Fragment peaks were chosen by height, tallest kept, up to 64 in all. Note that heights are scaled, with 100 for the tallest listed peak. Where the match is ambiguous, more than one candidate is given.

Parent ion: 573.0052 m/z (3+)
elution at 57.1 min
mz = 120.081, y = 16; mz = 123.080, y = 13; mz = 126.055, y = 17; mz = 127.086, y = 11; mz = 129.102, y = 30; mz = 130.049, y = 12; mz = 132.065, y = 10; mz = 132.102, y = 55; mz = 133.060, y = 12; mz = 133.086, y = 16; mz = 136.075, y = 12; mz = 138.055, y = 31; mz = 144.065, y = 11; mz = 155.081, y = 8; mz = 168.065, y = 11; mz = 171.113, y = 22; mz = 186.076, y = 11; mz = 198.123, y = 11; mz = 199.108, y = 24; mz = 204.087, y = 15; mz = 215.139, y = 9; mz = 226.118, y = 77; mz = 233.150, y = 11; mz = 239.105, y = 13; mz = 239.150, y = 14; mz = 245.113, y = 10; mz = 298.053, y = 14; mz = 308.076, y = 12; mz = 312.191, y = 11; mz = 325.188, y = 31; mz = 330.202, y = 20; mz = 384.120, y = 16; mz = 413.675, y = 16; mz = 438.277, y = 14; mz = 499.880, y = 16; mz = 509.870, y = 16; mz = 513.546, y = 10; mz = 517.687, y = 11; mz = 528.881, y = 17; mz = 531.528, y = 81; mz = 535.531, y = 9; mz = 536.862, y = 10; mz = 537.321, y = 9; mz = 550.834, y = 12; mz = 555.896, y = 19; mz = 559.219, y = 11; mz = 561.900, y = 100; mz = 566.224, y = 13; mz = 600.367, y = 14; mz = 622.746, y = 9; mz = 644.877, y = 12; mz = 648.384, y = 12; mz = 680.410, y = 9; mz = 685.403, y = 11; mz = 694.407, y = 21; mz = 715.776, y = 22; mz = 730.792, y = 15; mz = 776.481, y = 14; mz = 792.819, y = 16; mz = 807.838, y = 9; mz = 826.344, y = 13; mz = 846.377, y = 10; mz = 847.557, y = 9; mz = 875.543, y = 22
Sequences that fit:
1. VRYTKKVPQVSTPTL - near certain, 99%
Modifications: none
Mass error: +0.2 ppm
Matched intensity: 26%
Neutral mass: 1715.994 Da
Assigned peaks: b2-NH3 2+ at 120.081 | y1 at 132.102 | immonium Y at 136.075 | y2-H2O at 215.139 | y2 at 233.150 | b2-NH3 at 239.150 | y3-H2O at 312.191 | VPQ internal at 325.188 | y3 at 330.202 | b7 2+ at 438.277 | b9 2+ at 550.834 | b10 2+ at 600.367 | b5 at 648.384 | b12-H2O 2+ at 685.403 | b12 2+ at 694.407 | b6 at 776.481 | a7 at 847.557 | b7 at 875.543

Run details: The sample was taken from Homo sapiens. The sample: material: urine; method: CE-MS/MS, Orbitrap Velos, positive mode, HCD. No enzymatic digestion preceded the measurement of these peptides.